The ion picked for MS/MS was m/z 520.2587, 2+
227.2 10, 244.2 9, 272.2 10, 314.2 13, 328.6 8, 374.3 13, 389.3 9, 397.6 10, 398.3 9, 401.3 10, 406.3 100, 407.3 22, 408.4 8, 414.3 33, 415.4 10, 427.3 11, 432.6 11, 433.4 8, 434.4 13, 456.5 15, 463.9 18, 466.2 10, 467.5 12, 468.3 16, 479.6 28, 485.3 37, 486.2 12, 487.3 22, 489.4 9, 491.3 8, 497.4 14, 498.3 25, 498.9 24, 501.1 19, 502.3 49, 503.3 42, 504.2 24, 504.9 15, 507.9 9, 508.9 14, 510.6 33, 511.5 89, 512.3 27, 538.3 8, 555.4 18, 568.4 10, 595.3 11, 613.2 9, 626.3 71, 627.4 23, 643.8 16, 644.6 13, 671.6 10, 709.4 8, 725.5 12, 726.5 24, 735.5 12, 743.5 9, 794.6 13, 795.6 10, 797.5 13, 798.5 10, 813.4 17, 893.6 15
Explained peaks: 227.2: y2; 314.2: y3; 427.3: y4; 555.4: y5; 626.3: y6; 725.5: y7; 456.5: y9++; 244.2: b3; 414.3: b5; 485.3: b6; 726.5: b8; 813.4: b9; 538.3: y5-NH3; 595.3: b7-H2O; 709.4: b8-NH3; 511.5: precursor-H2O++; 415.4: b5 iso1; 486.2: b6 iso1; 627.4: y6 iso1
Plausible peptides:
- GADAVAQISAH (prob. 99%)
Theoretical neutral mass: 1038.5094 Da; Bond coverage: 8 of 10; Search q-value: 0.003; Neutral mass: 1038.503 Da; Order taken from the database: G1-A2, A10-H11

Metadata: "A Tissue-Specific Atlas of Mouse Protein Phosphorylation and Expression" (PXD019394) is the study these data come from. The sample analysed here came from Mus musculus. Sample details: run type: fraction series; material: brain; extract: whole proteome, in-gel tryptic digest; fraction: 3. The sample was digested using trypsin. The peptide ions were fragmented by CID; the mass spectrometer was LTQ Orbitrap. Fragments were measured at unit resolution, so match them within 0.5 m/z.